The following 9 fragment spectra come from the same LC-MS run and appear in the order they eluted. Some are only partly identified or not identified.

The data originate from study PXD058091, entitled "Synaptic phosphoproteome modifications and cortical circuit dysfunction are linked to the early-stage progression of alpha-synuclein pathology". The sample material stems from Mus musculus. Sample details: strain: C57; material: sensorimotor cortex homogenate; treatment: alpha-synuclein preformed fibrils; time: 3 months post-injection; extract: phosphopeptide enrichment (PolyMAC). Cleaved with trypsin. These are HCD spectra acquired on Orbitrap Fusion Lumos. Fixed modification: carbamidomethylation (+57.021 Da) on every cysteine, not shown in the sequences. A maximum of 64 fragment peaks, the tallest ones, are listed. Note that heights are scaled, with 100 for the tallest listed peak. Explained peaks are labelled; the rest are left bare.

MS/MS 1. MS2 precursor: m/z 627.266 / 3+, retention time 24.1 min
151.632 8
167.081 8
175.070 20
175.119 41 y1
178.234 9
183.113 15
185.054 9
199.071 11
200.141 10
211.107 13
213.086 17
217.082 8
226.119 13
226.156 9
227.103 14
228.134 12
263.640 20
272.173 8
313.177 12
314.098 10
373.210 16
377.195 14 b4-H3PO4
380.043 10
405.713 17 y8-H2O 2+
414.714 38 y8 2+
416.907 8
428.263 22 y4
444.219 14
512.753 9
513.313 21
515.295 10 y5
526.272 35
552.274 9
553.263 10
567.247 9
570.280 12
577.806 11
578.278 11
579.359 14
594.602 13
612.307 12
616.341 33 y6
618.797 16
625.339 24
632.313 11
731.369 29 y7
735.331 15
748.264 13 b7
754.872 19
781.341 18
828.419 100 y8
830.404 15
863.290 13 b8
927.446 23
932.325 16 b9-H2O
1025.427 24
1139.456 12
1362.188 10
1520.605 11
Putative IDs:
1) HGS[Phospho]LSADDSTPDTSPGVR picked at isotope +1 - low, 50%
2) HGSLS[Phospho]ADDSTPDTSPGVR picked at isotope +1 - low, 45%
Organism: Mus musculus

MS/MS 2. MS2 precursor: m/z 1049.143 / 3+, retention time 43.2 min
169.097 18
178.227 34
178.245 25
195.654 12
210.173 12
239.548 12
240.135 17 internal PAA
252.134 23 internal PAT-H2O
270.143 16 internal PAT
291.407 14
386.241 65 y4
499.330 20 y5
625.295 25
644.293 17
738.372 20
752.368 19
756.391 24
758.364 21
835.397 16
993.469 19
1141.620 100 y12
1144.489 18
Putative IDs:
1) SAT[Phospho]PATDGRAT[Phospho]PATEESTVPATQSSALPAAK picked at isotope +1 - very low, 15%
2) SAT[Phospho]PATDGRATPATEES[Phospho]TVPATQSSALPAAK picked at isotope +1 - very low, 5%
3) SATPATDGRAT[Phospho]PATEES[Phospho]TVPATQSSALPAAK picked at isotope +1 - very low, 5%
4) S[Phospho]ATPATDGRAT[Phospho]PATEESTVPATQSSALPAAK picked at isotope +1 - very low, 5%

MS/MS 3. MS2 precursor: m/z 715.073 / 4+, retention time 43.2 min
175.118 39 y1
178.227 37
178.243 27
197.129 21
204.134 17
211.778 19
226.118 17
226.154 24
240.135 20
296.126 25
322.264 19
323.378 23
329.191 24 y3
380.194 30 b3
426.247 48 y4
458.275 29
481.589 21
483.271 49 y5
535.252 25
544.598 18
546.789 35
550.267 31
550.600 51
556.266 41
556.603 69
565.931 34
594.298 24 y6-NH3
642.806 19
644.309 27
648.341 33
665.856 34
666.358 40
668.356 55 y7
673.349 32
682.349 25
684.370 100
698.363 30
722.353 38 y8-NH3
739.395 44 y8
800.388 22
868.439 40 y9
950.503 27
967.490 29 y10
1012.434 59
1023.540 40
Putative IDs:
1) ELHYGREESGEQLS[Phospho]PPVEAGQGPPGR picked at isotope +1 - medium, 65%
2) ELHYGREES[Phospho]GEQLSPPVEAGQGPPGR picked at isotope +1 - very low, 20%

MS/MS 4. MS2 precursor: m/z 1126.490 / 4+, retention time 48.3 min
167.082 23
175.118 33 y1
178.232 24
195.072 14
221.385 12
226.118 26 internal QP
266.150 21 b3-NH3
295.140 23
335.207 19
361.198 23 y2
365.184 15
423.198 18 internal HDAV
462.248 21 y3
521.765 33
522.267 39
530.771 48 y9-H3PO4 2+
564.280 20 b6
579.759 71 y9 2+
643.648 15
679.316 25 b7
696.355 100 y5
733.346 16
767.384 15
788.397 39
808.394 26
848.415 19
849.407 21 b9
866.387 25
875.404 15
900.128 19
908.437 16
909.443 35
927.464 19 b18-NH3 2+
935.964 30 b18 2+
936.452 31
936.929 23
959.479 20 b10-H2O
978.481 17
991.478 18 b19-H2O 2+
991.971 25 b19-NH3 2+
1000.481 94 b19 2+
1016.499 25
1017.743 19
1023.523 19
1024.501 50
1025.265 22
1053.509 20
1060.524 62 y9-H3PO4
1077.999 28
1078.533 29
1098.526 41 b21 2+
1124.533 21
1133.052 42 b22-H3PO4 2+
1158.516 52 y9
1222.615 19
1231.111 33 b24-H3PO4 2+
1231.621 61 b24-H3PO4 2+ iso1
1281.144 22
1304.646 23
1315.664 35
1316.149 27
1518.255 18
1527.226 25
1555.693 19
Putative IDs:
1) KGPGSHDAVQPRPSAEQQEPVS[Phospho]PVVS[Phospho]PQQS[Phospho]PPTS[Phospho]PHTWR - medium, 80%
2) KGPGSHDAVQPRPSAEQQEPVS[Phospho]PVVS[Phospho]PQQS[Phospho]PPT[Phospho]SPHTWR - very low, 10%
Organism: Mus musculus

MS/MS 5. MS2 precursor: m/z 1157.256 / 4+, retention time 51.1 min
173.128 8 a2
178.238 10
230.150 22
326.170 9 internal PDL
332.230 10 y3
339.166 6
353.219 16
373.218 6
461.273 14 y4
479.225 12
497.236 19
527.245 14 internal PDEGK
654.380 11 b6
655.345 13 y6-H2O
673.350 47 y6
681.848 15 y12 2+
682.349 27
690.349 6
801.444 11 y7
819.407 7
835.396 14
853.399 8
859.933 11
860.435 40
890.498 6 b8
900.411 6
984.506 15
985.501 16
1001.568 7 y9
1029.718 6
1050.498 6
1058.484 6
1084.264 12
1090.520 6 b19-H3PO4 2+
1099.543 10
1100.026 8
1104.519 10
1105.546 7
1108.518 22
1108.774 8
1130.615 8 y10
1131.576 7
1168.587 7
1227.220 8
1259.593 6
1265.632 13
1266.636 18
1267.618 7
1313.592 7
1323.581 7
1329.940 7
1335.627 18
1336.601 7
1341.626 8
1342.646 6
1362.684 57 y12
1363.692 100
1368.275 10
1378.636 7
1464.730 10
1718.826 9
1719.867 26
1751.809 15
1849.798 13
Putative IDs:
1) VTKPDLVHQEAVDKEES[Phospho]YES[Phospho]S[Phospho]GEHESLTMESLKPDEGKK - very low, 20%
2) VTKPDLVHQEAVDKEES[Phospho]YESS[Phospho]GEHES[Phospho]LTMESLKPDEGKK - very low, 10%
3) VTKPDLVHQEAVDKEES[Phospho]YES[Phospho]SGEHES[Phospho]LTMESLKPDEGKK - very low, 10%
4) VTKPDLVHQEAVDKEESYES[Phospho]S[Phospho]GEHES[Phospho]LTMESLKPDEGKK - very low, 10%

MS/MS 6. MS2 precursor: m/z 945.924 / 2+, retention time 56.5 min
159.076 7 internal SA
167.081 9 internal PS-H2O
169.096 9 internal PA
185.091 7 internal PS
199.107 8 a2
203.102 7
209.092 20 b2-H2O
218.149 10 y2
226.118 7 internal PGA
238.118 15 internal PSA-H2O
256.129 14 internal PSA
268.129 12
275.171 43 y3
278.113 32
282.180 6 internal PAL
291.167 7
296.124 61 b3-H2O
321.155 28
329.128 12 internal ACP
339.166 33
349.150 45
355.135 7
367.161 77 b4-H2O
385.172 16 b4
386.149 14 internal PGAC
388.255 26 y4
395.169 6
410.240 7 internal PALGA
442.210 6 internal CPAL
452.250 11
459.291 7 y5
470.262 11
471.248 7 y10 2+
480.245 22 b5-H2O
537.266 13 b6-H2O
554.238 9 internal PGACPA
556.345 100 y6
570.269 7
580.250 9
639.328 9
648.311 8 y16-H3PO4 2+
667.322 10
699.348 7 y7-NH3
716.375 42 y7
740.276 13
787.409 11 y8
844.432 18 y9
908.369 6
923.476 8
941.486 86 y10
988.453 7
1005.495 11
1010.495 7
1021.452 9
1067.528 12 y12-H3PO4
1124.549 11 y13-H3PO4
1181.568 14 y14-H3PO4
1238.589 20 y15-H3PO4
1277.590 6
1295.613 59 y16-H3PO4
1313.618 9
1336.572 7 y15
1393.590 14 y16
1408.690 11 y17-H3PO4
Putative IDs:
1) EPSALGGGGGS[Phospho]PGACPALGAK - high, 99%
Organism: Mus musculus | Termini: one end was not made by the enzyme

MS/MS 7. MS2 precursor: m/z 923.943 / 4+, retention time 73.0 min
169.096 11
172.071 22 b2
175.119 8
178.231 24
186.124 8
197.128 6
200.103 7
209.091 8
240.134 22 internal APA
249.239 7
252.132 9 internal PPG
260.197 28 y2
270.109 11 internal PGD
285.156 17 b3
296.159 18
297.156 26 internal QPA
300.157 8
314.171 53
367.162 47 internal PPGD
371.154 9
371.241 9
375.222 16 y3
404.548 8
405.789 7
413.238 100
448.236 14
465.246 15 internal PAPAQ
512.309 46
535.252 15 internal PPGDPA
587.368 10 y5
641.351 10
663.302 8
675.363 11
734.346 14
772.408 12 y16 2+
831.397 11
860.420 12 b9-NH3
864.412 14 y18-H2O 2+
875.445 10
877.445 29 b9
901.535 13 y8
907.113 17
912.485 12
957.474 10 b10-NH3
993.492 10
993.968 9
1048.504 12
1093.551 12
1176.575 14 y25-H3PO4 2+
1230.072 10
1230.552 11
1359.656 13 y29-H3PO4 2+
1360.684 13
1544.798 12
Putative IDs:
1) GNLQPAPAQPPGDPAAQAS[Phospho]VSN[Deamidated]GEDAGGGVGKELVDLK - low, 55%

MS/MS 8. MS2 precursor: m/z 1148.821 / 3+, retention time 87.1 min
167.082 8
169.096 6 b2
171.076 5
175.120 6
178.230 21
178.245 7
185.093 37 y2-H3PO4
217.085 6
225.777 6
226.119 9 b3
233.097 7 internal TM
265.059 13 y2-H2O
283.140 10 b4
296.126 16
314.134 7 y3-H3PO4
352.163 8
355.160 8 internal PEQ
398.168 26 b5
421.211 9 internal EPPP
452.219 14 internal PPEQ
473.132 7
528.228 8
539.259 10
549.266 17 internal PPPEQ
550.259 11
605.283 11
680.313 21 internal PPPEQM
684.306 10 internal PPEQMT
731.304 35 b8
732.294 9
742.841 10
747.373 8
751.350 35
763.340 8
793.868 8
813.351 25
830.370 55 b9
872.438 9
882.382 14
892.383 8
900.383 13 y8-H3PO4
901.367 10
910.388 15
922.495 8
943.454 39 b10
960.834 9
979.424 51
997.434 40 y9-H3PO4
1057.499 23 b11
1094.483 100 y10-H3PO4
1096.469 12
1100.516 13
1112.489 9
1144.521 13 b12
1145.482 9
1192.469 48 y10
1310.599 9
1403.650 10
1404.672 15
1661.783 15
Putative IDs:
1) PAGGDFGEVLNSTANATSTMTTEPPPEQMTES[Phospho]P - fairly high, 90%
Organism: Mus musculus

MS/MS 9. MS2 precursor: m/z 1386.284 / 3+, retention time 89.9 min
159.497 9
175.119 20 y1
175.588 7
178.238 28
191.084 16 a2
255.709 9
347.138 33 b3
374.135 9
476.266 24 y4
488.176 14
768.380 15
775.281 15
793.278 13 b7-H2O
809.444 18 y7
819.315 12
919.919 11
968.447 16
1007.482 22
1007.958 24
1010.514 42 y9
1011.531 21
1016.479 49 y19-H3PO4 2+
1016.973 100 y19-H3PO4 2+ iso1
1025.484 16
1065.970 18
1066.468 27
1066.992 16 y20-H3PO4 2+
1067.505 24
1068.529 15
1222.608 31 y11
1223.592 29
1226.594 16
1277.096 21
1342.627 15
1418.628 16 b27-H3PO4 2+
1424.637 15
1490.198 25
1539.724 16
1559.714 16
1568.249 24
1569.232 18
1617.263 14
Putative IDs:
1) SMQFDDSIGVLQANSQGFTPPGMDRSS[Phospho]PDNSPVHGMLR picked at isotope +1 - very low, 35%
2) SMQFDDSIGVLQANSQGFT[Phospho]PPGMDRSSPDNSPVHGMLR picked at isotope +1 - very low, 10%
3) SMQFDDS[Phospho]IGVLQANSQGFTPPGMDRSSPDNSPVHGMLR picked at isotope +1 - very low, 10%